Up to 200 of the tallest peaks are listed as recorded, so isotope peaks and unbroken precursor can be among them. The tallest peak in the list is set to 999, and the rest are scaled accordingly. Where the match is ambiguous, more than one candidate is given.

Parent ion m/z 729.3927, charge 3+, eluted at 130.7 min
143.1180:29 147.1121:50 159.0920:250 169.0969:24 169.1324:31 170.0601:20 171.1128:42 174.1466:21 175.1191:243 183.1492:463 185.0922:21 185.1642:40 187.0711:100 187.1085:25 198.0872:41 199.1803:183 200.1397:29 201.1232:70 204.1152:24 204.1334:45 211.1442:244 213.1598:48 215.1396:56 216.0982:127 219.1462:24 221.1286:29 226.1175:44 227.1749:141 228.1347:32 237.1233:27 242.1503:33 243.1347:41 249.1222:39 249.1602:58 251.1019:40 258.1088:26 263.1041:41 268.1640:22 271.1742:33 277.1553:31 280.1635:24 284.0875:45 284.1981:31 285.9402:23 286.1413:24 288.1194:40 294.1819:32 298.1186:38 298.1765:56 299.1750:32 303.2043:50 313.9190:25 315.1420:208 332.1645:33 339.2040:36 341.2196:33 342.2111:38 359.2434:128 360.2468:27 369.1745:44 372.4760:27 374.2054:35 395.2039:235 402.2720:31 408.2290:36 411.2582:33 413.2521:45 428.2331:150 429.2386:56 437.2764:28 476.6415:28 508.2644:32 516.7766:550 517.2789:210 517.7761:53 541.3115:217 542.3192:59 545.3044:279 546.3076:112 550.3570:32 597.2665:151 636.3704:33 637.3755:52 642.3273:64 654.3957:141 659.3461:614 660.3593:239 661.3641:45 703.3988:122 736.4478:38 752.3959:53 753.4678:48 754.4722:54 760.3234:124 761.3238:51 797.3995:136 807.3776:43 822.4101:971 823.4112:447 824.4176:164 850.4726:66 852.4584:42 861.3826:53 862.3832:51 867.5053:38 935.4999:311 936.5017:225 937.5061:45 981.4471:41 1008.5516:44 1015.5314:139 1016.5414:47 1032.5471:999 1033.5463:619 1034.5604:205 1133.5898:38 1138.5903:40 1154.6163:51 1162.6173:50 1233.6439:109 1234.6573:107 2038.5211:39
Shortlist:
1. LLWQLVNTGEPLYNGEAIR (prob. 99%)
Modifications: none; Chemical formula: C100H156N26O29; Precursor mass error: +1.4 ppm; Explained intensity: 71%; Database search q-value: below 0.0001; Neutral mass: 2185.156 Da
Fragment annotation: 159.0920 = imm. W, 175.1191 = y_1, 183.1492 = int PL-CO, 185.1642 = int LV-CO, 187.0711 = int GE, 198.0872 = int NT-H2O, 199.1803 = a_2, 211.1442 = int PL, 213.1598 = int LV, 216.0982 = int NT, 227.1749 = b_2, 242.1503 = int QL, 249.1602 = int LY-CO, 258.1088 = int GEA, 271.1742 = y_2-NH3, 277.1553 = int LY, 288.1194 = int TGE, 315.1420 = int WQ, 341.2196 = int QLV, 342.2111 = y_3-NH3, 359.2434 = y_3, 360.2468 = y_3 isotope, 374.2054 = int PLY, 413.2521 = b_3, 508.2644 = y_9-NH3^2+, 516.7766 = y_9^2+, 517.2789 = y_9^2+ isotope, 517.7761 = y_9^2+ 2nd isotope, 541.3115 = b_4, 542.3192 = b_4 isotope, 545.3044 = y_5, 546.3076 = y_5 isotope, 637.3755 = b_5-NH3, 642.3273 = y_6-NH3, 654.3957 = b_5, 659.3461 = y_6, 736.4478 = b_6-NH3, 753.4678 = b_6, 822.4101 = y_7, 823.4112 = y_7 isotope, 824.4176 = y_7 2nd isotope, 850.4726 = b_7-NH3, 867.5053 = b_7, 935.4999 = y_8, 936.5017 = y_8 isotope, 937.5061 = y_8 2nd isotope, 1008.5516 = b_9-NH3, 1015.5314 = y_9-NH3, 1016.5414 = y_9-NH3 isotope, 1032.5471 = y_9, 1033.5463 = y_9 isotope, 1154.6163 = b_10

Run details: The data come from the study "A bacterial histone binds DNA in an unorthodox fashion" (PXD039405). Recorded for this sample: organism: Bdellovibrio bacteriovorus; material: cells; extract: whole cell extract; method: Q Exactive, HCD, 120 min gradient. Proteolysis was carried out with trypsin. Dissociation method: HCD.